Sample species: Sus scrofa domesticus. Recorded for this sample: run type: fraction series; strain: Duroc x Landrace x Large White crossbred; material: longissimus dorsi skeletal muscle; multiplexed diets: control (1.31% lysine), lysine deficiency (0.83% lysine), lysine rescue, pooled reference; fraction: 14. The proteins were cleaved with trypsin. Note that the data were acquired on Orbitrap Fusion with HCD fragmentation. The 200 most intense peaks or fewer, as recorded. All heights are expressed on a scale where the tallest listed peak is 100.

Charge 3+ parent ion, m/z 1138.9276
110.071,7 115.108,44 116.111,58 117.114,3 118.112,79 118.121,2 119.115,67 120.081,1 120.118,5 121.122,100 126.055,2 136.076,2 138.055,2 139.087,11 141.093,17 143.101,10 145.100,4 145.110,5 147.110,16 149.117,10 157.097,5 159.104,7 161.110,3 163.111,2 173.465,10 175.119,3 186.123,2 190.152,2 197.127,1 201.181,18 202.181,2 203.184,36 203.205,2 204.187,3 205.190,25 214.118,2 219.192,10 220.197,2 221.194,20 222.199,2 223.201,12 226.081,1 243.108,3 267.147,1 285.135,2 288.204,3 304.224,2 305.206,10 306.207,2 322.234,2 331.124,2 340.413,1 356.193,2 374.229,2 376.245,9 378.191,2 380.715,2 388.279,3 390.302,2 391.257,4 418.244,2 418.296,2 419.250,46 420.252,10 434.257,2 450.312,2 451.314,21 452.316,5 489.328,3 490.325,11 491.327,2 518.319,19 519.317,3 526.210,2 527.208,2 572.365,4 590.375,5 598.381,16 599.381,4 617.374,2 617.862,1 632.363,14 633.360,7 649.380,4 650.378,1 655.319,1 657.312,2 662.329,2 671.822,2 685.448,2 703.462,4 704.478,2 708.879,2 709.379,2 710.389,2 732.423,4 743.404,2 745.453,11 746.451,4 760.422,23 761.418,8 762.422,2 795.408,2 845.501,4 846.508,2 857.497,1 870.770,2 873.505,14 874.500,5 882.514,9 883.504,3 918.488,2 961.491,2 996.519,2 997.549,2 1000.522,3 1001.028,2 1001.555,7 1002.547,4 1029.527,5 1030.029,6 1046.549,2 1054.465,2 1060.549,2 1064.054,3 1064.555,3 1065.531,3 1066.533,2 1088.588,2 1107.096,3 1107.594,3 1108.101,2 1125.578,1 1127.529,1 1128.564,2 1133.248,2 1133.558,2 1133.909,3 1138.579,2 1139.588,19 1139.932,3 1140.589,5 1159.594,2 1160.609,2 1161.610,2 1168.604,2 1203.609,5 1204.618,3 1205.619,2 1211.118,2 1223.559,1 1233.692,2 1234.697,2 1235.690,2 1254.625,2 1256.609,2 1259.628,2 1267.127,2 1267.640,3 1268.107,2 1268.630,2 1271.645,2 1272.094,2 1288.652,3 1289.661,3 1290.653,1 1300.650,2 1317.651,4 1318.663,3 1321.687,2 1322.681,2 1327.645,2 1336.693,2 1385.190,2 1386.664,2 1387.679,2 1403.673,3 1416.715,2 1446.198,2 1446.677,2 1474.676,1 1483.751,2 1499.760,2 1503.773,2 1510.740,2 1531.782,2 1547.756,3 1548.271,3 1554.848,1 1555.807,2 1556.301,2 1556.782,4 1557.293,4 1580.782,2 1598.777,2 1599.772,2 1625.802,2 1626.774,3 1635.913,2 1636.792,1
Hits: {"(+304.21)-NVNQIQSDNVYK(+304.21)DEYNHFFK(+304.21)": "99%"}
Modified residues: an iTRAQ 8-plex tag on the N-terminus, an iTRAQ 8-plex tag on K12 and an iTRAQ 8-plex tag on K20
Molecular formula: C133[13C]21H232N39[15N]3O45
Calculated monoisotopic mass: 3413.7772 Da
Error: -4.8 ppm
Explained intensity: 55%
Cleavages seen: 18 of 19
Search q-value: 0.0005
Residues whose order the peaks leave open: Y15-N16
Matched peaks:
121.122  reporter
118.112  reporter
119.115  reporter
116.111  reporter
419.250  b1
115.108  reporter
760.422  b4
451.314  y1
518.319  b2
598.381  y2
632.363  b3
873.505  b5
745.453  y3
490.325  a2
420.252  b1 isotope
882.514  y4
110.071  H immonium
1001.555  b6
120.118  reporter
1203.609  b8
452.316  y1 isotope
746.451  y3 isotope
732.423  a4
1317.651  b9
391.257  a1
845.501  a5
599.381  y2 isotope
1064.555  b13^2 isotope
519.317  b2 isotope
1204.618  b8 isotope
1318.663  b9 isotope
117.114  reporter
1064.054  b13^2
1288.652  y7
1403.673  y8
1289.661  a9
1267.640  b16^2 isotope
1416.715  b10
1205.619  b8 2nd isotope
1386.664  y8-NH3
118.121  reporter
918.488  y9^2
997.549  b12-H2O^2
1267.127  b16^2
136.076  Y immonium
743.404  b4-NH3
1271.645  y15^2
1088.588  b7
1128.564  b14^2
1133.248  parent-NH3^3
491.327  a2 isotope
846.508  a5 isotope
1159.594  y6
1300.650  b9-NH3
331.124  int(QSD)
1290.653  a9 isotope